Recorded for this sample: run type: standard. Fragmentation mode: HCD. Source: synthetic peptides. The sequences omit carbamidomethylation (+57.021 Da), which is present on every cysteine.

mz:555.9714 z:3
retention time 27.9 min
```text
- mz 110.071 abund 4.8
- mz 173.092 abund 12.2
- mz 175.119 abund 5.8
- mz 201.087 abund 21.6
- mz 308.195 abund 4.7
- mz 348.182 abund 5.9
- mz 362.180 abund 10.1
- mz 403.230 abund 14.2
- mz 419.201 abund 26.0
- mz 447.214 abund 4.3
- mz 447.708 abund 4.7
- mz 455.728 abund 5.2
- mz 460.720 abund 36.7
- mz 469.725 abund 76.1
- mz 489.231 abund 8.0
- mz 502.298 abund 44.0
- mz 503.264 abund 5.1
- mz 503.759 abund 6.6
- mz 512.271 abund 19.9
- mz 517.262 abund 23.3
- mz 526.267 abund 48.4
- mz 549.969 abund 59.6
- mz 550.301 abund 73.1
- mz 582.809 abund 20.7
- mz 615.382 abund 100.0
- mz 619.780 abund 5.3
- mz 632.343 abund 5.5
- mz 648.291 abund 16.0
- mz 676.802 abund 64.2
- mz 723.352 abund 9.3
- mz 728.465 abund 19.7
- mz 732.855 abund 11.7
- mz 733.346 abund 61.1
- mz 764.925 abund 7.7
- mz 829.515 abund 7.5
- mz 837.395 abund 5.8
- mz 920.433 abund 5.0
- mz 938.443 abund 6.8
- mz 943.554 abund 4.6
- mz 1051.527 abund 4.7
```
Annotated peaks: y5 at 615.382 | b9++ at 469.725 | precursor-NH3+++ at 550.301 | precursor-H2O+++ at 549.969 | b10++ at 526.267 | y4 at 502.298 | b9-H2O++ at 460.720 | b8++ at 419.201 | b10-H2O++ at 517.262 | b11++ at 582.809 | y6 at 728.465 | y3 at 403.230 | b7++ at 362.180 | b7 at 723.352 | y14++ at 764.925 | y7 at 829.515 | b9 at 938.443 | y1 at 175.119 | b8 at 837.395 | b12++ at 632.343 | b9-H2O at 920.433 | immonium H at 110.071 | b10 at 1051.527 | y5++ at 308.195 | y8 at 943.554
Rank 1: HSRGEGVNTIIVVER
Confidence: 99%
Modifications: none | Formula: C70H120N24O23 | Observed mass: 1664.892 Da | Order taken from the database: S2-V7, V13-E14